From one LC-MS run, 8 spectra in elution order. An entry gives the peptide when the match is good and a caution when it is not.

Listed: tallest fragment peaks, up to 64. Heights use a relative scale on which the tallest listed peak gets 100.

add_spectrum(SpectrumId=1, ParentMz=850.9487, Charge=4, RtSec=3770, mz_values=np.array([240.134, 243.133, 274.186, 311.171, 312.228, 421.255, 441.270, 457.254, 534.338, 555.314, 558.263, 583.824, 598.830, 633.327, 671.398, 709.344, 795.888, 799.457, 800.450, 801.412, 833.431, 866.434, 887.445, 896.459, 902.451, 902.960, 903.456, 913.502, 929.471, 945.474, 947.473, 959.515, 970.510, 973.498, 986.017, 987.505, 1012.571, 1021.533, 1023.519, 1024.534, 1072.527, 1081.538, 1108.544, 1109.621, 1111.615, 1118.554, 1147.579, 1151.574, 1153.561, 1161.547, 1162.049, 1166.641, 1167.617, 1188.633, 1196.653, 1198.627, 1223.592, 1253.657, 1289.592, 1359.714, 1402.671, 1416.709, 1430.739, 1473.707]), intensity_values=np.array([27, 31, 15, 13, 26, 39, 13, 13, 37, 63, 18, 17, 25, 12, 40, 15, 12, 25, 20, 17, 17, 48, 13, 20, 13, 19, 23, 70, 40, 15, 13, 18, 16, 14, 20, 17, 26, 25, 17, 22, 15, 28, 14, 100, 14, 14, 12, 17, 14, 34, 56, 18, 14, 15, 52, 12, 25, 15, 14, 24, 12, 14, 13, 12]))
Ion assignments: 243.133 [LE internal], 274.186 [y_2], 311.171 [PVN internal], 312.228 [b_3], 421.255 [y_3], 441.270 [b_4], 457.254 [y_7++], 534.338 [y_4], 555.314 [y_9++], 598.830 [y_10++], 671.398 [y_5], 799.457 [y_6], 801.412 [y_27++++], 913.502 [y_7], 929.471 [b_16++], 986.017 [b_17++], 987.505 [y_25+++], 1012.571 [y_8], 1021.533 [b_18++], 1072.527 [y_18++], 1109.621 [y_9], 1196.653 [y_10], 1359.714 [y_11], 1416.709 [y_24++]
Sequence: VVLEKFDIELAH[+57.0215]GGYELAYSPVNQHIFVR (unlikely); or VVLEKFDIELAHGGYE[+57.0215]LAYSPVNQHIFVR (unlikely); or VVLEKFD[+57.0215]IELAHGGYELAYSPVNQHIFVR (unlikely); or VVLEKFDIE[+57.0215]LAHGGYELAYSPVNQHIFVR (unlikely)
Too few site-determining ions to place the modification firmly.
Measured neutral mass: 3399.766 Da

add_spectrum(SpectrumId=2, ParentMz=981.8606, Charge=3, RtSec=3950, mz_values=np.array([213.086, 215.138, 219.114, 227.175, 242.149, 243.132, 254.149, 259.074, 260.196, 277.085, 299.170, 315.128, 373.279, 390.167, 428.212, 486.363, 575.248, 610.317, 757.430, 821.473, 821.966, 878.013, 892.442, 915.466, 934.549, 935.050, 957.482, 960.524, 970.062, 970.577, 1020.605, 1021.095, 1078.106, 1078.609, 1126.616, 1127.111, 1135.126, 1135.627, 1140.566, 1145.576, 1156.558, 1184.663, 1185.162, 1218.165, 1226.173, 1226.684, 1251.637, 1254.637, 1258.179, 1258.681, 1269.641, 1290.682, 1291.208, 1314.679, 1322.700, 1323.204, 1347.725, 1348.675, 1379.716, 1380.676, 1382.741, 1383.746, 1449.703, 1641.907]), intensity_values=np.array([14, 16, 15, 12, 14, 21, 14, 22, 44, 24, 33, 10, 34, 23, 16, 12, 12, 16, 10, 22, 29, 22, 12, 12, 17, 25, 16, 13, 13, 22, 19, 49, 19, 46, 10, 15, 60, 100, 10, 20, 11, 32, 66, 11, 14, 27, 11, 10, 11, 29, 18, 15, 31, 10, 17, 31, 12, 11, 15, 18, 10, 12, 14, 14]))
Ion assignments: 260.196 [y_2], 299.170 [b_3], 373.279 [y_3], 390.167 [IEM[+15.9949] internal], 428.212 [b_4], 486.363 [y_4], 575.248 [b_5], 610.317 [b_6-CH4SO], 757.430 [y_15++], 821.473 [y_16++], 878.013 [y_17++], 934.549 [y_18++], 935.050 [y_18++ 13C], 970.062 [y_19++], 1078.106 [y_21++], 1078.609 [y_21++ 13C], 1126.616 [y_22-NH3++], 1127.111 [y_22-NH3++ 13C], 1135.126 [y_22++], 1135.627 [y_22++ 13C], 1184.663 [y_23++], 1185.162 [y_23++ 13C], 1226.173 [y_24-CH4SO++], 1226.684 [y_24-CH4SO++ 13C], 1258.179 [y_24++], 1258.681 [y_24++ 13C], 1322.700 [y_25++], 1323.204 [y_25++ 13C], 1641.907 [y_16]
Sequence: GQIEM[+15.9949]VNDTALIQAGDRVTASQAALLLK at M+1 (confident)
Mods: oxidation on M5
Chemical formula: C125H216N36O43S
Intensity explained: 58%
Backbone bonds with an ion: 13 of 27
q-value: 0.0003
Organism: Phaeodactylum tricornutum
Measured neutral mass: 2942.560 Da (M+1 peak)

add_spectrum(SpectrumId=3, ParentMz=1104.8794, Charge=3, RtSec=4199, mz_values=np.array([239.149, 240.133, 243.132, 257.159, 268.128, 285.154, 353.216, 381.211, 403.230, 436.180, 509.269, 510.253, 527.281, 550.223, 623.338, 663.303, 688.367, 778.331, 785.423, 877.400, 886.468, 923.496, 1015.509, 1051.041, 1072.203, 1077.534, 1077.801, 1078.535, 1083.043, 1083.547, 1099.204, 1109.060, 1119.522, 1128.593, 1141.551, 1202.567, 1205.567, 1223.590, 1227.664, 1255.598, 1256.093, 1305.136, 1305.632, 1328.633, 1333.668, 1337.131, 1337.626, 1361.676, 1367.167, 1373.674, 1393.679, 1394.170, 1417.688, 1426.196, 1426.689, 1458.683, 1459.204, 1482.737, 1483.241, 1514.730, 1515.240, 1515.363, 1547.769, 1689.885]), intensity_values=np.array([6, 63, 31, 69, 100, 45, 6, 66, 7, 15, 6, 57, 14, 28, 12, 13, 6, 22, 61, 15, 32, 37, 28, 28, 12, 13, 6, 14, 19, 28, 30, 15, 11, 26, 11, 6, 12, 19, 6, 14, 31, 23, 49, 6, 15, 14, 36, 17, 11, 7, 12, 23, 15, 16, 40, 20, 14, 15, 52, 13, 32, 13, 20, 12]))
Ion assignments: 243.132 [IE internal], 257.159 [a_2], 268.128 [b_2-NH3], 285.154 [b_2], 381.211 [b_3-NH3], 509.269 [b_4-H2O], 510.253 [b_4-NH3], 527.281 [b_4], 623.338 [b_5-NH3], 688.367 [y_7], 785.423 [y_8], 886.468 [y_9], 923.496 [y_17++], 1015.509 [y_10], 1051.041 [y_20-CH4SO++], 1083.043 [y_20++], 1083.547 [p-CH4SO+++], 1099.204 [p-NH3+++], 1128.593 [y_11], 1205.567 [b_10], 1223.590 [y_23-CH4SO++], 1227.664 [y_12], 1255.598 [y_23++], 1256.093 [b_21-NH3++], 1305.136 [y_24-CH4SO++], 1305.632 [y_24-CH4SO++ 13C], 1337.131 [y_24++], 1337.626 [y_24++ 13C], 1361.676 [y_25-CH4SO++], 1393.679 [y_25++], 1394.170 [y_25++ 13C], 1482.737 [y_27-CH4SO++], 1514.730 [y_27++], 1515.240 [y_27++ 13C], 1689.885 [y_16]
Sequence: [+57.0215]-QVIELYTEDGM[+15.9949]DRPFFAVIETPGSGNVVR (unlikely)
Measured neutral mass: 3311.616 Da

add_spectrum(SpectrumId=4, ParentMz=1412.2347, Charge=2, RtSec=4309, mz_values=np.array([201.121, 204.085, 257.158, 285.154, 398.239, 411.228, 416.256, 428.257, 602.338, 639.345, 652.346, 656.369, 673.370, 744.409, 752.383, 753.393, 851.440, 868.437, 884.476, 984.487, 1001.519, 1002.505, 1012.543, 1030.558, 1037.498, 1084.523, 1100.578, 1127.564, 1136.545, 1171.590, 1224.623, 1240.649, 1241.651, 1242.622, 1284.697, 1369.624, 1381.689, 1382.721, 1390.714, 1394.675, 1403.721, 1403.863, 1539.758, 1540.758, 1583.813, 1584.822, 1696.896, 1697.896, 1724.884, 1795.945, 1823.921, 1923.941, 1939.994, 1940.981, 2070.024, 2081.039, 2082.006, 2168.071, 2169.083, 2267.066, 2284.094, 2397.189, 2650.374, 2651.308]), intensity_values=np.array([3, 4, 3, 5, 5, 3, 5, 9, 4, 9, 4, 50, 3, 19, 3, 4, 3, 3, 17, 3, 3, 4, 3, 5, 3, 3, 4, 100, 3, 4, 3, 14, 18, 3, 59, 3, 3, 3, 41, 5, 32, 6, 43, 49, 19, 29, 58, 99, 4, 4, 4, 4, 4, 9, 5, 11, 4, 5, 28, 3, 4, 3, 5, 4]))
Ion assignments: 411.228 [b_4-NH3], 416.256 [y_4], 428.257 [b_4], 602.338 [y_5], 639.345 [b_6-NH3], 656.369 [b_6], 673.370 [y_6], 744.409 [y_7], 884.476 [b_8], 984.487 [y_9-NH3], 1001.519 [y_9], 1012.543 [b_9], 1100.578 [y_10], 1127.564 [b_10], 1240.649 [b_11], 1241.651 [b_11 13C], 1284.697 [y_12], 1382.721 [y_13-NH3], 1403.721 [p-NH3++], 1539.758 [b_14], 1540.758 [b_14 13C], 1583.813 [y_15], 1584.822 [y_15 13C], 1696.896 [y_16], 1697.896 [y_16 13C], 1939.994 [y_18], 2168.071 [y_20]
Sequence: TAVRIN[+0.9840]VEQDLPSDLAVQEAAWGLAR (confident)
Mods: deamidation on N6
Chemical formula: C123H199N35O41
Intensity explained: 76%
Backbone bonds with an ion: 13 of 25
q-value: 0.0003
Organism: Phaeodactylum tricornutum
Measured neutral mass: 2822.455 Da

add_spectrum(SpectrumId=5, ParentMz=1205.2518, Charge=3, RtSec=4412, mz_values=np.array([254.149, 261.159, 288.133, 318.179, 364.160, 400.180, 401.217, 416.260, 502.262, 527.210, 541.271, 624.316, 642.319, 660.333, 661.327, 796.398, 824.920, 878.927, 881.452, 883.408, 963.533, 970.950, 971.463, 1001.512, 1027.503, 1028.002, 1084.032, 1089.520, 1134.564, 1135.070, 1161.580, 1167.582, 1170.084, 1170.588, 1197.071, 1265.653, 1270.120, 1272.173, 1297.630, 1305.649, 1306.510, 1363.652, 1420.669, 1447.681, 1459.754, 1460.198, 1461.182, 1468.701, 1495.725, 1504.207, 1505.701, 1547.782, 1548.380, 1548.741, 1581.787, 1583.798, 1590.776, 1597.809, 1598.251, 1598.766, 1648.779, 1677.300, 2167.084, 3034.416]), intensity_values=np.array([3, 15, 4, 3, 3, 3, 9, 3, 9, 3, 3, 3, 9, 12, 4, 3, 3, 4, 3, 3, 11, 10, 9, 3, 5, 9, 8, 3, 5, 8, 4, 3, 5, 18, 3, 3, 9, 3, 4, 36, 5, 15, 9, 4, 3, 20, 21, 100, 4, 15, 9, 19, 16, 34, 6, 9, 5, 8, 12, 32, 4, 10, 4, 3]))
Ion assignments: 261.159 [b_2], 318.179 [b_3], 401.217 [b_4-H2O], 502.262 [b_5-H2O], 527.210 [PNDAE internal], 660.333 [b_7-H2O], 963.533 [y_7], 970.950 [y_16++], 1027.503 [y_17++], 1028.002 [y_17++ 13C], 1084.032 [y_18++], 1134.564 [y_19++], 1135.070 [y_19++ 13C], 1161.580 [y_20-NH3++], 1170.084 [y_20++], 1197.071 [y_21-NH3++], 1270.120 [y_22++], 1305.649 [y_23++], 1447.681 [b_15], 1460.198 [y_26-NH3++], 1468.701 [b_28++], 1495.725 [y_27-NH3++], 1504.207 [y_27++], 1598.251 [y_29++], 1598.766 [y_29++ 13C], 1648.779 [y_30++], 1677.300 [y_31++], 2167.084 [y_18]
Sequence: FLGTTSAPNDAEAATLLGEAFNSQEDRELYINR (possible)
Measured neutral mass: 3612.734 Da

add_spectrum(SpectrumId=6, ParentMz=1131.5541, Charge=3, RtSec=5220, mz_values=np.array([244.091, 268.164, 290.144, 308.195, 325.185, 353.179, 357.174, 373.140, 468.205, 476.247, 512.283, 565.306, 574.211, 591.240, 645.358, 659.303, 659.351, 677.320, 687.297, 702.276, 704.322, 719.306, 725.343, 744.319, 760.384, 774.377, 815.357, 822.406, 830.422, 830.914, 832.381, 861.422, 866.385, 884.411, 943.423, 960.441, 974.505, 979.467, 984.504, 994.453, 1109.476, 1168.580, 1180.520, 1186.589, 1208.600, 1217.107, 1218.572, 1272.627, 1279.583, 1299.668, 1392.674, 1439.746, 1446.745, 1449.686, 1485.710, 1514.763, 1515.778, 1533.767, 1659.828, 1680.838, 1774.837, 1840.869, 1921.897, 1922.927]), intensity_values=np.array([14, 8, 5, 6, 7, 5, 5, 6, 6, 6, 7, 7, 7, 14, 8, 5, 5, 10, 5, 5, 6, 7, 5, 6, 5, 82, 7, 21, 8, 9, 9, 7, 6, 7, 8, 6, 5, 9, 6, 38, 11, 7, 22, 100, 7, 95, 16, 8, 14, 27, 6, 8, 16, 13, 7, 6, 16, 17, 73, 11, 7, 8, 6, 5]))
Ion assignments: 244.091 [EN internal], 268.164 [PLG internal], 290.144 [y_2], 308.195 [PPL internal], 357.174 [NEL internal], 512.283 [PPLGF internal], 565.306 [y_4], 574.211 [b_5-NH3], 591.240 [b_5], 659.351 [PPLGFF internal], 677.320 [y_5-NH3], 687.297 [b_6-NH3], 704.322 [b_6], 725.343 [y_13++], 744.319 [b_7-NH3], 815.357 [b_8-NH3], 822.406 [y_6], 830.422 [y_15++], 832.381 [b_8], 943.423 [b_9-NH3], 960.441 [b_9], 994.453 [y_8], 1109.476 [y_9], 1168.580 [y_21++], 1180.520 [y_10], 1208.600 [y_22-NH3++], 1217.107 [y_22++], 1272.627 [y_23-NH3++], 1279.583 [y_11], 1392.674 [y_12], 1449.686 [y_13], 1659.828 [y_15], 1774.837 [y_16], 1921.897 [y_17]
Sequence: AFENELGAQPPLGFFDPLGLVADGDQEKFDR (confident)
Mods: none
Chemical formula: C154H226N38O49
Intensity explained: 53%
Backbone bonds with an ion: 17 of 30
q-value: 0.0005
Measured neutral mass: 3391.640 Da

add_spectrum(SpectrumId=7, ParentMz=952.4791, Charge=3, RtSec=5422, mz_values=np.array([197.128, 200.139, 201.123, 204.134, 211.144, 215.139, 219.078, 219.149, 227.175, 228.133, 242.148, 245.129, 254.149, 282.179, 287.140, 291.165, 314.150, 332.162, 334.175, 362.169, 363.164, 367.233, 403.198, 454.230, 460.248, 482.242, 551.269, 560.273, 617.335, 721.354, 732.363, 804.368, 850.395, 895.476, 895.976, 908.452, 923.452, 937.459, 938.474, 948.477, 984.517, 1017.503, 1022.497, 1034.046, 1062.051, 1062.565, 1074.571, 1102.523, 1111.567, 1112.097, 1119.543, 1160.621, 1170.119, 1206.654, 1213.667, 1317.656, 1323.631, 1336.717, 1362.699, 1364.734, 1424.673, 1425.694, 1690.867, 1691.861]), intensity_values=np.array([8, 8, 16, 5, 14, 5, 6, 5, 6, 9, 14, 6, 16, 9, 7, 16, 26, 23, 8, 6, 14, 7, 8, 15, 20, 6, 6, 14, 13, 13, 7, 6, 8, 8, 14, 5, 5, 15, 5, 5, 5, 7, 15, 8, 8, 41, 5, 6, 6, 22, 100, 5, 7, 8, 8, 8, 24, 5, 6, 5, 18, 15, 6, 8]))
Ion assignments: 219.149 [a_2], 314.150 [FPS-H2O internal], 332.162 [FPS internal], 334.175 [a_3], 362.169 [b_3], 367.233 [PIVG internal], 403.198 [TGFP internal], 460.248 [y_4], 551.269 [y_10-H2O++], 560.273 [y_10++], 721.354 [y_6], 804.368 [b_7], 850.395 [y_7], 1017.503 [y_19-NH3++], 1022.497 [y_9], 1102.523 [y_10-NH3], 1119.543 [y_10], 1317.656 [b_12], 1323.631 [y_12], 1424.673 [y_13]
Sequence: VFDAWGQFPIVGITGFPATENFPSTR at M+1 (probable)
Mods: none
Chemical formula: C135H192N32O37
Intensity explained: 44%
Backbone bonds with an ion: 10 of 25
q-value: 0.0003
Organism: Phaeodactylum tricornutum
Measured neutral mass: 2854.415 Da (M+1 peak)

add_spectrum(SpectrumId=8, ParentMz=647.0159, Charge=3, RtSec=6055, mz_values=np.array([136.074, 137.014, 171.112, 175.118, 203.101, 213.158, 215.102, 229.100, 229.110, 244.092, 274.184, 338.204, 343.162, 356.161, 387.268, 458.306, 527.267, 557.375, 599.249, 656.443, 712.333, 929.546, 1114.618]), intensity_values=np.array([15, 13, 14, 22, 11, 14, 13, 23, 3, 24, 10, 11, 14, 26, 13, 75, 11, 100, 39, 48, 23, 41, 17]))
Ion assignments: 171.112 [LG internal], 175.118 [y_1], 213.158 [IV internal], 215.102 [VD internal], 229.100 [a_2], 244.092 [DQ internal], 274.184 [y_2], 343.162 [VDQ internal], 356.161 [b_3], 387.268 [y_3], 458.306 [y_4], 557.375 [y_5], 599.249 [b_5], 656.443 [y_6], 712.333 [b_6], 929.546 [y_9], 1114.618 [y_11]
Sequence: C[+39.9949]IVDQLLGQGSEVVALVR (likely)
Measured neutral mass: 1938.026 Da

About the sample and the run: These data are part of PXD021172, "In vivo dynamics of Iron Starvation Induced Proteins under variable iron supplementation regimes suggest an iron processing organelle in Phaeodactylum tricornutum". The specimen is from Phaeodactylum tricornutum. Sample conditions: material: cells. Protease for the digest: trypsin. Data were collected on Q Exactive Plus.